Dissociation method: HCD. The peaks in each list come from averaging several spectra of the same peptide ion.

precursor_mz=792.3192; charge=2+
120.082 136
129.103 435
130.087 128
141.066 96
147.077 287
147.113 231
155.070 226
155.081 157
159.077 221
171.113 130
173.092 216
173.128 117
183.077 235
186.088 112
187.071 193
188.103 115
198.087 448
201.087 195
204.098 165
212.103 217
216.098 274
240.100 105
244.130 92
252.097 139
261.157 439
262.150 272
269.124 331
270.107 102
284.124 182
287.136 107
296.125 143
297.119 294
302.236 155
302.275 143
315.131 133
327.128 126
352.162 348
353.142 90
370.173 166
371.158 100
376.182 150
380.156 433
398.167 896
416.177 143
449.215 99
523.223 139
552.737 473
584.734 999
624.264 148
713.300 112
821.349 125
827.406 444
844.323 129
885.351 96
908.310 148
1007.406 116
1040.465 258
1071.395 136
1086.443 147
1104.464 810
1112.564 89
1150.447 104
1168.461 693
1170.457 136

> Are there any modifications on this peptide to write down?
The answer is yes: oxidation on M10 and oxidation on M12.

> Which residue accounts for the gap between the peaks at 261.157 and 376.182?
The spacing comes out at 115.025. That corresponds to aspartate (D), residue mass 115.027.

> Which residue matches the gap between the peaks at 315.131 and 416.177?
The difference is 101.046, which corresponds to threonine (T), residue mass 101.048.

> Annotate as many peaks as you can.
ion	m/z
y1	147.113
y2	261.157
y3	376.182
y4	523.223
y5	624.264
y7	885.351
y9	1071.395
y10	1168.461
y10 2+	584.734
b2	201.087
b4	315.131
b5	416.177
y1-H2O	129.103
y1-NH3	130.087
y2-NH3	244.130
y7-CH4SO	821.349
y9-CH4SO	1007.406
y10-CH4SO	1104.464
y10-H2O	1150.447
y10-CH4SO 2+	552.737
b2-H2O	183.077
b3-H2O	240.100
b4-H2O	297.119
b5-H2O	398.167
a2	173.092
a4	287.136
internal-AGG	186.088
internal-GGT-H2O	198.087
internal-GGT	216.098
internal-PGE	284.124

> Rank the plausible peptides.
EAGGTPGENM[Oxidation]TM[Oxidation]DNK
How sure: 99%
Next best: none close

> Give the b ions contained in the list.
b2, b4 and b5.

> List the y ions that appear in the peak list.
y1, y2, y3, y4, y5, y7, y9 and y10.

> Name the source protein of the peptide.
Uncharacterized protein YdjY (ydjY, P76220), residues 104 to 118.